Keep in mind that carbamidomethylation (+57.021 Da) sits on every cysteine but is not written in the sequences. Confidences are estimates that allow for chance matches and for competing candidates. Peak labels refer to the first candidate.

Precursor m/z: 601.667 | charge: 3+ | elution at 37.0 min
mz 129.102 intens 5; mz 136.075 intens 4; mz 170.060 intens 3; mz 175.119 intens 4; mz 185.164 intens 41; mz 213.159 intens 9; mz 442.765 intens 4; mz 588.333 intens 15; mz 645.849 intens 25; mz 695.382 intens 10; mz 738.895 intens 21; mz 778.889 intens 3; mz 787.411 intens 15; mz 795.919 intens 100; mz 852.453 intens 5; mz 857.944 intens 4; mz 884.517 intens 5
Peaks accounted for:
- imm(Y), 136.075
- y1, 175.119
- a2, 185.164
- b2, 213.159
- y8 2+, 588.333
- y9 2+, 645.849
- y10 2+, 695.382
- y11 2+, 738.895
- y12-NH3 2+, 787.411
- y12 2+, 795.919
- y13 2+, 852.453
Call: VINSVDIK[GG]QTRPYR
Probability: 99%
Modifications: a diglycine remnant of ubiquitin on K8
Backbone bonds with an ion: 7 of 13
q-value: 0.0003
Organism: Mus musculus
Order taken from the database: I7-Y13

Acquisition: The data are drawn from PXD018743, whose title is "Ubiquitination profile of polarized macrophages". The sample material stems from Mus musculus. Conditions of this sample: material: macrophages; treatment: interleukin-4; extract: K-ε-GG ubiquitin remnant peptide enrichment. Protease for the digest: trypsin. Fragmentation by HCD; spectra measured on Q Exactive.